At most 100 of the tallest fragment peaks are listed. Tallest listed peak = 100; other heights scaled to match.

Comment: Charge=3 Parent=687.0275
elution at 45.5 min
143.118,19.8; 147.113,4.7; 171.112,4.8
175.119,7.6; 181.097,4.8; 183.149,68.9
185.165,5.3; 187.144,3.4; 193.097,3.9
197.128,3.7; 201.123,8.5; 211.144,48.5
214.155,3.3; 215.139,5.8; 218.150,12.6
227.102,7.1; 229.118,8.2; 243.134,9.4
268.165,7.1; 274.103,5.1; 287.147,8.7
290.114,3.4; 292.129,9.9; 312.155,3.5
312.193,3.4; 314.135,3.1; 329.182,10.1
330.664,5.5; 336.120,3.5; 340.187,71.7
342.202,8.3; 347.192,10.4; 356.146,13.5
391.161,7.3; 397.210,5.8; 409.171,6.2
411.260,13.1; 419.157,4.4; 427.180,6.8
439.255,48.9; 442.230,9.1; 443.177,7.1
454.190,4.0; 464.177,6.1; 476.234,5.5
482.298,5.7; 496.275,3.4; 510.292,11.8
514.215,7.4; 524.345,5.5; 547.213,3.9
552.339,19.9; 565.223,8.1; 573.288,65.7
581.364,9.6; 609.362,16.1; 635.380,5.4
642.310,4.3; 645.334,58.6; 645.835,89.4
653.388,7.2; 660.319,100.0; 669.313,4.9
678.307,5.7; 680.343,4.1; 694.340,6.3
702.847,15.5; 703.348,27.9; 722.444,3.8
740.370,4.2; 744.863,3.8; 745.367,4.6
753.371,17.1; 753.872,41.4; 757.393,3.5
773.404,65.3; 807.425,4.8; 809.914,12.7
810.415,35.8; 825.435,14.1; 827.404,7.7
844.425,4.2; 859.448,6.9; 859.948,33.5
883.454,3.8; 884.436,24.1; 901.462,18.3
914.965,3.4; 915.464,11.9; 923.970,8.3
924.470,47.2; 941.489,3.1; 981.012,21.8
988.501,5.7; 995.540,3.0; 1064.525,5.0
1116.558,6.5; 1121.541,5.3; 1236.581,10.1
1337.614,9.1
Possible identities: {"GLPLEVITN(+0.98)GYQISPEEAK": "very strong, 99%"}
Modified residues: deamidation on N9
Formula: C92H147N21O32
Theoretical neutral mass: 2058.0521 Da
Mass error: +4.2 ppm
Matched intensity: 46%
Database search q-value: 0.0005
From protein: 12S seed storage protein CRB (CRB, P15456)
Location: 413-431
Protein's organism: Arabidopsis thaliana
Measured neutral mass: 2058.061 Da
Fragment matches:
ion	m/z
a2	143.12
y1	147.11
b2	171.11
y2-17	201.12
y2	218.15
b3	268.17
TN(+0.98)G internal	274.10
y5^2	287.15
SPE internal	314.14
y3-18	329.18
y6^2	330.66
N(+0.98)GY internal	336.12
PLE internal	340.19
LEV internal	342.20
y3	347.19
PEE internal	356.15
PEEA internal	427.18
PLEV internal	439.26
y8-18^2	442.23
SPEE internal	443.18
N(+0.98)GYQ internal	464.18
y4	476.23
a5	482.30
b5	510.29
PLEVI internal	552.34
y5	573.29
a6	581.36
b6	609.36
y6-18	642.31
PLEVIT internal	653.39
y6	660.32
y12^2	669.31
b7	722.44
y7	773.40
y8-18	883.45
y8-17	884.44
y8	901.46
b10	995.54
y9	1064.53
y10	1121.54
y11	1236.58
y12	1337.61

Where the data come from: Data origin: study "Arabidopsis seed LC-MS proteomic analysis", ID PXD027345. The sample material stems from Arabidopsis thaliana. For digestion, trypsin was used. These are HCD spectra acquired on Q Exactive HF.